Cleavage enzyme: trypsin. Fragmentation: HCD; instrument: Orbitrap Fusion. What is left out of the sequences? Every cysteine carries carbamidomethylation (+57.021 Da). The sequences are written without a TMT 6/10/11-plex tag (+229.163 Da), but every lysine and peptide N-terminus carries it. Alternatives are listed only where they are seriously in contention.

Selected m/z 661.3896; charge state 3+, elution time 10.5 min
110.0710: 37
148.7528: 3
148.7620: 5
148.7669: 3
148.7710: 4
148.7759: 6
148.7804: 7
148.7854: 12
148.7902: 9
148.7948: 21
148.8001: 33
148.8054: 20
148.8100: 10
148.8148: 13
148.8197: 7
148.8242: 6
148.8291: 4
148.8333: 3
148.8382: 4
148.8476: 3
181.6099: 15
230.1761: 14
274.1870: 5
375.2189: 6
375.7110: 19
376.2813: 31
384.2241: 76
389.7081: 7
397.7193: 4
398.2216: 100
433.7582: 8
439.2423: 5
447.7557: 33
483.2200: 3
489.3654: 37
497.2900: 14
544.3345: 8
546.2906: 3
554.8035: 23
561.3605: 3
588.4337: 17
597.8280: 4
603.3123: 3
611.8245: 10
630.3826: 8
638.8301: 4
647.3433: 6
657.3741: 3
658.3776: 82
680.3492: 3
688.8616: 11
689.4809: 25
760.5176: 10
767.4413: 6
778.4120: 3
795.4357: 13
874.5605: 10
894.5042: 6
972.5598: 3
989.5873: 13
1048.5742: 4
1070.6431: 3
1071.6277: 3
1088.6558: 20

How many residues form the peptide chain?
It has 14 residues.

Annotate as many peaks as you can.
ion	m/z
y1	376.28
y2	489.37
y3	588.43
y4	689.48
y5	760.52
y6	874.56
y7	989.59
y8	1088.66
b3	544.33
b4	658.38
b5	795.44
b5^2	398.22
b6	894.50
b6^2	447.76
b7^2	497.29
b8^2	554.80
b9^2	611.82
b10^2	647.34
y7-NH3	972.56
y8-H2O	1070.64
y8-NH3	1071.63
b5-NH3	778.41
b5-NH3^2	389.71
b6-NH3^2	439.24
b8-NH3^2	546.29
b9-NH3^2	603.31
b10-NH3^2	638.83
b11-H2O^2	688.86
a4	630.38
a5	767.44
imm. H	110.07

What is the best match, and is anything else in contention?
VTNNHVVDNATVIK
Posterior probability: 99%
Next best: n/a